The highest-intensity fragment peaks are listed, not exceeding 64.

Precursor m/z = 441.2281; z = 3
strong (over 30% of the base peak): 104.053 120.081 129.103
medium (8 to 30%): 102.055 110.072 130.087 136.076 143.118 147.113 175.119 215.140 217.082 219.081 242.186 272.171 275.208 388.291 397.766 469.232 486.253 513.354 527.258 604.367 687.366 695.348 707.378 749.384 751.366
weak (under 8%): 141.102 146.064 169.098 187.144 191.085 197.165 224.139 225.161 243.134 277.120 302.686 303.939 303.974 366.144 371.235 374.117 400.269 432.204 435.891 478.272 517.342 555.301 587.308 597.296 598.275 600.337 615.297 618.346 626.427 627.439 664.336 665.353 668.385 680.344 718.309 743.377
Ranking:
#1 KLEDECSELKK (prob. 99%)
Chemical formula: C55H96N14O21S
Bonds covered: 10 of 10
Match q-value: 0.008
Residues the ladder does not order: none
Fragment matches: 129.103: y1-H2O, 147.113: y1, 102.055: E immonium, 486.253: b4, 388.291: y3, 242.186: b2, 130.087: y1-NH3, 604.367: y5, 707.378: y6, 275.208: y2, 469.232: b4-NH3, 597.296: y10++, 371.235: b3, 615.297: b5, 302.686: y5++, 517.342: y4, 587.308: a5, 718.309: b6, 225.161: b2-NH3, 374.117: EDE internal, 598.275: b5-NH3

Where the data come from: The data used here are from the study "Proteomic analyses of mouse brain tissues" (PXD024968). Sample: Mus musculus. Proteolytic enzyme: trypsin. Fragment spectra were generated by HCD and measured on Q Exactive HF.